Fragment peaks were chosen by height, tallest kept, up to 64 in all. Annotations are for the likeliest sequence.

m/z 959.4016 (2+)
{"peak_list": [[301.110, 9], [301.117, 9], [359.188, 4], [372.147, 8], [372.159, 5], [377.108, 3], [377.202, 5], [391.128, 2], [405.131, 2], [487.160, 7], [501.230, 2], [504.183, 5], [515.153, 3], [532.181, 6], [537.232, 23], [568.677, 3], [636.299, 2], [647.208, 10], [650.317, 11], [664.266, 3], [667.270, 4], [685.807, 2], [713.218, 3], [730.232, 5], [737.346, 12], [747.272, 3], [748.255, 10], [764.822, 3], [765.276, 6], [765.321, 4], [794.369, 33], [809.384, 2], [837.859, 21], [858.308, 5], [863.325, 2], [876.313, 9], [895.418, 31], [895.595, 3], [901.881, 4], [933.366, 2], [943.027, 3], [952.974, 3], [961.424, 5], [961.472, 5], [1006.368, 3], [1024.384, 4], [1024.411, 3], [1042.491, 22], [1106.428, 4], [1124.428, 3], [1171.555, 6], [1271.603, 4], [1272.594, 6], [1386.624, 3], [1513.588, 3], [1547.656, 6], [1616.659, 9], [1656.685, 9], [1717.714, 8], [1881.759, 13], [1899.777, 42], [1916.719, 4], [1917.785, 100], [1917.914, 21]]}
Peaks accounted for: 377.202 (y3 +ETK) | 537.232 (y4 +C[Carbamidomethyl]) | 650.317 (y5 +I) | 737.346 (y6 +S) | 794.369 (y7 +G) | 895.418 (y8 +T) | 1042.491 (y9 +F) | 1271.603 (y11 +TQ) | 636.299 (y11 2+) | 1386.624 (y12 +D) | 837.859 (y15 2+ +GAC[Carbamidomethyl]) | 901.881 (y16 2+ +Q) | 301.117 (b3 +DQG) | 372.147 (b4 +A) | 532.181 (b5 +C[Carbamidomethyl]) | 647.208 (b6 +D) | 748.255 (b7 +T) | 876.313 (b8 +Q) | 1124.428 (b10 +FT) | 359.188 (y3-H2O) | 764.822 (y13-H2O 2+) | 765.321 (y13-NH3 2+) | 1656.685 (y15-H2O) | 515.153 (b5-NH3) | 858.308 (b8-H2O) | 1106.428 (b10-H2O) | 504.183 (a5) | 1917.785 (p) | 391.128 (C[Carbamidomethyl]ET internal)
Rank 1: DQGAC[Carbamidomethyl]DTQFTGSIC[Carbamidomethyl]ETK
Assignment confidence: secure
Elemental formula: C76H120N22O32S2
Cleavages seen: 14 of 16
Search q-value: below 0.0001
From protein: Fibulin-1 (FBLN1, A0A673W6D3)
Position in protein: 129-145
Residues whose order the peaks leave open: E15-K17
Apparently also in the isolation window: GGSTPTIDDNM[Oxidation]FC[Carbamidomethyl]TGDSK/2 at m/z 959.89, with 501.230 (b6) | 667.270 (y6) | 1513.588 (b14) | 1616.659 (y14)

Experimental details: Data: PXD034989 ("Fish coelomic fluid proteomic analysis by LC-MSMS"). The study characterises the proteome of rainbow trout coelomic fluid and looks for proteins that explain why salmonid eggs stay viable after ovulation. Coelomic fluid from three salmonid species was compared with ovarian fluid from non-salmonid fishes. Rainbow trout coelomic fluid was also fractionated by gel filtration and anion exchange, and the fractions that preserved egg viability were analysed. Protein cleavage by trypsin. MS used: timsTOF Pro.